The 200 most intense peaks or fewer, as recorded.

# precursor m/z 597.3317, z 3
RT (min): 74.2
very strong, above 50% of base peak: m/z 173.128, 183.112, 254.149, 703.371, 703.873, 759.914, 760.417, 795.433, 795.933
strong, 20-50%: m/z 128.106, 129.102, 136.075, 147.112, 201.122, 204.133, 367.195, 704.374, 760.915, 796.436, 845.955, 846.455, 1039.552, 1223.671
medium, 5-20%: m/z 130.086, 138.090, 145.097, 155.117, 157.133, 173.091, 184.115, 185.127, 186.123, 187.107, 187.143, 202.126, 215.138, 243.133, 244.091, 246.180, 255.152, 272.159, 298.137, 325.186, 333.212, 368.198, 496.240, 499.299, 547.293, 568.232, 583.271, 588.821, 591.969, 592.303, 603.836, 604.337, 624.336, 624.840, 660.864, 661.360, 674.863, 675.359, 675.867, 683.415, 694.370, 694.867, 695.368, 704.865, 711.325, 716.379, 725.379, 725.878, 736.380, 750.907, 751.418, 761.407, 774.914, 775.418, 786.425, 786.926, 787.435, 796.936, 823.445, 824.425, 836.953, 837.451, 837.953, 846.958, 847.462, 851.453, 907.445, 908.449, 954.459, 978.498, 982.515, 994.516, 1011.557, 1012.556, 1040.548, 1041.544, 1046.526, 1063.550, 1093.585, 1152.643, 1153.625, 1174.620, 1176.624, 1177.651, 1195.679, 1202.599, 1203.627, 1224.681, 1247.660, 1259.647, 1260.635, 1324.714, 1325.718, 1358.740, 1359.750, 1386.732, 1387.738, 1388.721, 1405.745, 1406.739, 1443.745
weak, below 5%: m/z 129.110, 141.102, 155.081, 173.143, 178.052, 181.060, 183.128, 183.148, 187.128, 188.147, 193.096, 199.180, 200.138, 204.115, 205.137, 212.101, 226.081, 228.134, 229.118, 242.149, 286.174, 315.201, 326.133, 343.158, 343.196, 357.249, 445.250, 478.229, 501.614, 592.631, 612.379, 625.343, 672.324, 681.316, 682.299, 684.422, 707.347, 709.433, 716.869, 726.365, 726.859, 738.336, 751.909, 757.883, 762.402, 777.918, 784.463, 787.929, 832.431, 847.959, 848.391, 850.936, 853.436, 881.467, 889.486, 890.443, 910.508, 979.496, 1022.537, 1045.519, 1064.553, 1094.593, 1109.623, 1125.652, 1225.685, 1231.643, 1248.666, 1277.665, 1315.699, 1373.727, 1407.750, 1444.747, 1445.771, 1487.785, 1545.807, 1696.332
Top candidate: VTALGTALRPLNSEYGK
ID confidence: very strong, 99%
Modifications: none
Elemental formula: C79H132N22O25
Monoisotopic mass: 1788.9734 Da
Matched intensity: 65%
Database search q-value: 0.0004
Order not shown by the fragments: P10-N12
Peak identities: 147.11: y1 +K, 204.13: y2 +G, 367.20: y3 +Y, 496.24: y4 +E, 583.27: y5 +S, 907.45: y8 +PLN, 1063.55: y9 +R, 1176.62: y10 +L, 588.82: y10++, 1247.66: y11 +A, 624.34: y11++, 674.86: y12++ +T, 1405.75: y13 +G, 703.37: y13++, 759.91: y14++ +L, 795.43: y15++ +A, 845.96: y16++ +T, 201.12: b2 +VT, 272.16: b3 +A, 129.10: y1-H2O, 130.09: y1-NH3, 186.12: y2-H2O, 187.11: y2-NH3, 478.23: y4-H2O, 1046.53: y9-NH3, 1387.74: y13-H2O, 1388.72: y13-NH3, 694.37: y13-H2O++, 694.87: y13-NH3++, 750.91: y14-H2O++, 786.43: y15-H2O++, 786.93: y15-NH3++, 836.95: y16-H2O++, 837.45: y16-NH3++, 183.11: b2-H2O, 254.15: b3-H2O, 173.13: a2, 145.10: internal TA-CO, 155.08: internal TA-H2O, 157.13: internal AL-CO, 173.09: internal TA, 185.13: internal AL, 200.14: internal LN-CO, 228.13: internal LN, 242.15: internal ALG, 286.17: internal TAL, 325.19: internal PLN, 343.20: internal TALG, 136.08: imm(Y), 184.12: b2-H2O isotope, 187.13: y2-H2O isotope, 202.13: b2 isotope, 205.14: y2 isotope, 255.15: b3-H2O isotope, 368.20: y3 isotope, 624.84: y11++ isotope, 625.34: y11++ 2nd isotope, 675.36: y12++ isotope, 675.87: y12++ 2nd isotope, 695.37: y13-NH3++ isotope, 703.87: y13++ isotope, 704.37: y13++ 2nd isotope, 760.42: y14++ isotope, 760.92: y14++ 2nd isotope, 787.44: y15-NH3++ isotope, 795.93: y15++ isotope, 796.44: y15++ 2nd isotope, 796.94: y15++ 3rd isotope, 837.95: y16-NH3++ isotope, 846.46: y16++ isotope, 846.96: y16++ 2nd isotope, 847.46: y16++ 3rd isotope, 908.45: y8 isotope, 1064.55: y9 isotope, 1248.67: y11 isotope, 1406.74: y13 isotope, 1407.75: y13 2nd isotope

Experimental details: Sample conditions: organism: bacterioplankton community (unclassified bacteria); material: seawater, 0.2-3 µm filter fraction (free-living bacteria); setting: coastal North Sea, 1 m depth, spring phytoplankton bloom; time: sampling day 7; time of day: 9 pm (late); fraction: gel slice 19. The proteins underwent trypsin digestion. Setup: Q Exactive, HCD.